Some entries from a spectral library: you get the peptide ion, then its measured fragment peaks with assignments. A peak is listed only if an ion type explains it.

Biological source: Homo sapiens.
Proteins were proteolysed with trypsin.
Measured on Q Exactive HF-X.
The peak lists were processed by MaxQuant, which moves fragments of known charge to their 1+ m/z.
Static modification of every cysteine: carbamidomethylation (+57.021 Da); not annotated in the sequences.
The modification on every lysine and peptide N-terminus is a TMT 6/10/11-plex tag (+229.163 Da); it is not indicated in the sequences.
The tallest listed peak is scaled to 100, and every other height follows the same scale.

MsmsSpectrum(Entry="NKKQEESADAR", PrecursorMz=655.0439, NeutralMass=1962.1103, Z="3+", peak_mz=np.array([102.055, 112.087, 158.093, 175.119, 229.130, 230.171, 246.156, 519.254, 529.870, 649.376, 1315.829, 1444.878, 1717.972]), i=np.array([3, 2, 5, 15, 6, 10, 92, 3, 2, 2, 3, 6, 100]), ann=["E immonium", "R-NH3 immonium", "y1-NH3", "y1", "y2-NH3", "whole tag", "y2", "y5", "b3++", "parent-NH3+++", "b5", "b6", "b9"])
ID confidence: 99%

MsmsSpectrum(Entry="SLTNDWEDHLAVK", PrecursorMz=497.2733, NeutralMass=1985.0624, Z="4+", peak_mz=np.array([102.055, 110.071, 159.092, 223.155, 225.098, 230.170, 251.150, 253.093, 289.207, 317.202, 364.125, 366.177, 376.276, 382.136, 402.291, 412.276, 430.286, 475.344, 495.219, 503.340, 513.324, 546.382, 645.378, 659.466, 743.377, 760.404, 796.525, 911.552, 1022.584, 1040.593, 1226.673]), i=np.array([11, 62, 61, 10, 9, 53, 11, 25, 11, 59, 25, 9, 97, 28, 21, 5, 64, 57, 6, 6, 32, 100, 17, 43, 8, 24, 17, 8, 9, 9, 7]), ann=["E immonium", "H immonium", "W immonium", "int(HL-CO)", "int(DH-CO)", "whole tag", "int(HL)", "int(DH)", "a1", "b1", "int(EDH-H2O)", "int(DHL)", "y1", "int(EDH)", "a2", "b2-H2O", "b2", "y2", "int(EDHL)", "a3", "b3-H2O", "y3", "b4", "y4", "b5-NH3", "b5", "y5", "y6", "y7-H2O", "y7", "y8"])
ID confidence: 99%

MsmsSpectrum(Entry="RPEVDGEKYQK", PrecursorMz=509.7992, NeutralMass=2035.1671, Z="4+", peak_mz=np.array([136.076, 230.170, 376.275, 386.271, 504.335, 584.371, 595.340, 612.366, 667.397, 826.462, 984.529, 1012.526, 1024.655, 1153.696, 1210.719, 1307.729, 1325.746, 1424.815, 1504.853, 1532.846, 1632.908, 1650.909, 1660.904, 2036.171]), i=np.array([5, 35, 16, 4, 11, 5, 12, 11, 10, 33, 5, 7, 8, 3, 24, 3, 12, 3, 4, 3, 2, 8, 6, 100]), ann=["Y immonium", "whole tag", "y1", "b1", "y2", "a3", "b3-NH3", "b3", "y3", "b5", "a7", "b7", "y4", "y5", "y6", "y7-H2O", "y7", "y8", "a9", "b9", "y10-H2O", "y10", "b10", "parent"])
ID confidence: 99%

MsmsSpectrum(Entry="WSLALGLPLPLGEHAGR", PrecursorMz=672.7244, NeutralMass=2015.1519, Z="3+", peak_mz=np.array([102.055, 110.071, 157.133, 159.092, 175.119, 183.113, 183.149, 185.129, 201.123, 209.103, 211.144, 230.170, 268.166, 303.178, 397.208, 416.248, 423.209, 440.237, 503.282, 534.266, 588.372, 616.366, 626.300, 659.408, 687.403, 739.385, 800.486, 819.415, 829.514, 836.437, 857.509, 949.520, 950.525, 970.594, 971.595, 1046.574]), i=np.array([5, 17, 2, 8, 10, 2, 37, 3, 2, 3, 11, 37, 3, 4, 2, 5, 3, 8, 9, 2, 3, 20, 19, 3, 49, 17, 17, 7, 6, 100, 82, 2, 2, 10, 12, 41]), ann=["E immonium", "H immonium", "int(LA-CO)", "W immonium", "y1", "int(SL-H2O)", "int(LP-CO)", "int(LA)", "int(SL)", "int(HA)", "int(LP)", "whole tag", "int(GLP)", "y3", "int(PLGE)", "b1", "y4-NH3", "y4", "b2", "int(PLGEH)", "a3", "b3", "y6", "a4", "b4", "y7", "b5", "y8-NH3", "a6", "y8", "b6", "y9", "y9 isotope", "b7", "b7 isotope", "y10"])
ID confidence: 99%